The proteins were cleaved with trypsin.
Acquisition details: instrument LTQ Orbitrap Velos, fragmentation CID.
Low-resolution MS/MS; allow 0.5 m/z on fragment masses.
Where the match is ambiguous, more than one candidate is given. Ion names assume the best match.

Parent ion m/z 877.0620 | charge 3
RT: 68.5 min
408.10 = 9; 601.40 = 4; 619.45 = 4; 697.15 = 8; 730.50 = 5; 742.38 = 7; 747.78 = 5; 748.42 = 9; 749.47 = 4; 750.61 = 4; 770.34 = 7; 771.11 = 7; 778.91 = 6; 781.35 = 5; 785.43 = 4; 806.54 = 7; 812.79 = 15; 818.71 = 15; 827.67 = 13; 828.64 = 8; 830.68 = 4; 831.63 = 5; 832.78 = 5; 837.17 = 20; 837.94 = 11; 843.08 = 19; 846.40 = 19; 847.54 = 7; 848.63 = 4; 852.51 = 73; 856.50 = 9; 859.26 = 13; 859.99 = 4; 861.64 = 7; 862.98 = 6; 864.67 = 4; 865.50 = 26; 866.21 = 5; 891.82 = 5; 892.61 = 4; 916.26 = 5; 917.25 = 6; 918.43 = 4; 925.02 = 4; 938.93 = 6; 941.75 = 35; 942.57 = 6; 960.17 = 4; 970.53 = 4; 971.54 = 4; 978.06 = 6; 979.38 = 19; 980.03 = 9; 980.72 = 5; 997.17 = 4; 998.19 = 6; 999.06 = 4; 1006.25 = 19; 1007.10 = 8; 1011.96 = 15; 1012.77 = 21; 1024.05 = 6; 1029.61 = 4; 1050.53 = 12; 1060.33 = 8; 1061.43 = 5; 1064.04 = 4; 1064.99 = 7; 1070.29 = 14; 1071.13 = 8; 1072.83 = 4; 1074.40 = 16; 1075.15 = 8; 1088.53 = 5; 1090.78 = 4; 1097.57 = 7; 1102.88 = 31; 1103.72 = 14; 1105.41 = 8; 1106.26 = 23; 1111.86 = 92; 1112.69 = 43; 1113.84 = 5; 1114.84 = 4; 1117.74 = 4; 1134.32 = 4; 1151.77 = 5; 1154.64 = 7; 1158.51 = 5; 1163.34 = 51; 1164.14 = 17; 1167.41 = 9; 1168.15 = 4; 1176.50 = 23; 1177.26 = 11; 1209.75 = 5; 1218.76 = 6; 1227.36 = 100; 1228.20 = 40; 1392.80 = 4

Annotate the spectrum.
1227.36 b20++, 1111.86 y19++, 852.51 b21+++, 1163.34 b19++, 941.75 b15++, 1176.50 y20++, 1006.25 b16++ or y17++, 818.71 b20+++ or b13-H2O++, 1070.29 b17++, 827.67 b13++, 856.50 y15++, 408.10 b3, 748.42 y7, 1105.41 b18++, 697.15 b11++, 781.35 b6, 925.02 y16++, 749.47 y7 isotope

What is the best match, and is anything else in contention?
DYEPLYHPDYVFDQVEQADKTG (0.99)

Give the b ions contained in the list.
b3, b6, b11, b13, b15, b17, b18, b19, b20 and b21.

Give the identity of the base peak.
The peak at m/z 1227.36 belongs to b20++, i.e. the first 20 residues (DYEPLYHPDYVFDQVEQADK), charge 2+.